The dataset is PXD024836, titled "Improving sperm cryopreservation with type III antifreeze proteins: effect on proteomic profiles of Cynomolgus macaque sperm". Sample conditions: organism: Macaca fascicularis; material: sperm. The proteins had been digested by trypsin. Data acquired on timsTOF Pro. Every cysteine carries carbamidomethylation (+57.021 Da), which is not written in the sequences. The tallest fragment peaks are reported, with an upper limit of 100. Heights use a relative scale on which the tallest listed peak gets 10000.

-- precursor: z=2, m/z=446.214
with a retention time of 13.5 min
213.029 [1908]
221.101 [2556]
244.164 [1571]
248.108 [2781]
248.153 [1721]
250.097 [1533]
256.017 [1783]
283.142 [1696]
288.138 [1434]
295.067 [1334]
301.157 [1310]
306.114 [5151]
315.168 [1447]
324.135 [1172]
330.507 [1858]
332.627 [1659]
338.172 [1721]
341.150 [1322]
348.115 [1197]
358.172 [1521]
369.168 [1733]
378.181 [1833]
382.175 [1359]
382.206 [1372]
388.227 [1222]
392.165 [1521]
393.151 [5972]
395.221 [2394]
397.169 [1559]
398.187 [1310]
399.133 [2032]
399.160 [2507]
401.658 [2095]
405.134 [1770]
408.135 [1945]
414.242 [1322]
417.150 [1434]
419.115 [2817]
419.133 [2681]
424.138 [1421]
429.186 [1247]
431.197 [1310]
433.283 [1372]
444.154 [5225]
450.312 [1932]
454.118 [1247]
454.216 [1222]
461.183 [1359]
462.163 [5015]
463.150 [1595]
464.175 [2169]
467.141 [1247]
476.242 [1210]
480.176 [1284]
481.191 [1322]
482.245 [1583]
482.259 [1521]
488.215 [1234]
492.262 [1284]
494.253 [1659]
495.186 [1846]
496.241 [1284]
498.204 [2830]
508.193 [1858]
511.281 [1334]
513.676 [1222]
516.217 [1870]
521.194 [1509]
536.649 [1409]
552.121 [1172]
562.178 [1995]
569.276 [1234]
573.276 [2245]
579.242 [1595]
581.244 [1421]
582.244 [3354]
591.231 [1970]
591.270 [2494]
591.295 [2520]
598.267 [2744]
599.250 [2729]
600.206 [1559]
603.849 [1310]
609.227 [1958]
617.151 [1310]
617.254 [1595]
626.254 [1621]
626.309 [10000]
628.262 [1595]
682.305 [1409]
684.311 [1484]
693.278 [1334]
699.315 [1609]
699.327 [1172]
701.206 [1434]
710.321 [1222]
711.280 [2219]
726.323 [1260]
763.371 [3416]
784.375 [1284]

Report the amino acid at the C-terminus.
Lysine, symbol K.

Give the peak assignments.
y3 +FTK: 395.221
y4 +S: 482.259
y6 +GS: 626.309
y7 +H: 763.371
b3-NH3: 306.114
b4-H2O: 392.165
b4-NH3: 393.151
b5-NH3: 480.176

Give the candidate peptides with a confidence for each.
QHGSSFTK
Confidence in the match: 95%
Alternative assignments: none

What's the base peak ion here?
You are looking at y6 at m/z 626.309, which corresponds to the last 6 residues (GSSFTK), charge 1+.

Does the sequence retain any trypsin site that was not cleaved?
Count: 0.